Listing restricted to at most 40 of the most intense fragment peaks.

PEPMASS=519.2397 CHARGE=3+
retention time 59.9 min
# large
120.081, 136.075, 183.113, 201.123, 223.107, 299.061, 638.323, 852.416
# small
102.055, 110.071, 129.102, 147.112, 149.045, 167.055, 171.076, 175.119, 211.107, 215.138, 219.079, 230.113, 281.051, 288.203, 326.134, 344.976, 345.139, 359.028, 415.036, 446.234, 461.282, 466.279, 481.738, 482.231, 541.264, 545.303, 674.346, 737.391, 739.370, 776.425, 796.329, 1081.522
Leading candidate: EVDMTQDVGDYKR, probability 99%
Modifications: none
Molecular formula: C64H102N18O25S
Theoretical neutral mass: 1554.6984 Da
Precursor mass error: -0.7 ppm
Matched intensity: 36%
Backbone bonds with an ion: 6 of 12
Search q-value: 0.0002
Residues whose order the peaks leave open: E1-M4, T5-Q6, G9-D10, Y11-K12
Explained peaks: 175.119 y1, 466.279 y3, 638.323 y5, 737.391 y6, 852.416 y7, 1081.522 y9, 541.264 y9++, 481.738 y8-H2O++, 482.231 y8-NH3++, 211.107 b2-H2O, 326.134 b3-H2O, 102.055 a1, 201.123 a2, 345.139 int TQD, 136.075 immonium Y

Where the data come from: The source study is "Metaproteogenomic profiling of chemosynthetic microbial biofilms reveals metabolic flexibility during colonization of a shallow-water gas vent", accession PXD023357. Experimental condition: organism: microbial mat metagenome (Epsilon- and Gammaproteobacteria); material: filamentous microbial biofilm; setting: shallow-water marine gas vent, about 3 m depth; extract: total protein, Laemmli buffer and urea, in-gel trypsin digest; method: label-free nanoLC-MS/MS, C18, Q Exactive HF, data-dependent acquisition. Proteins were proteolysed with trypsin.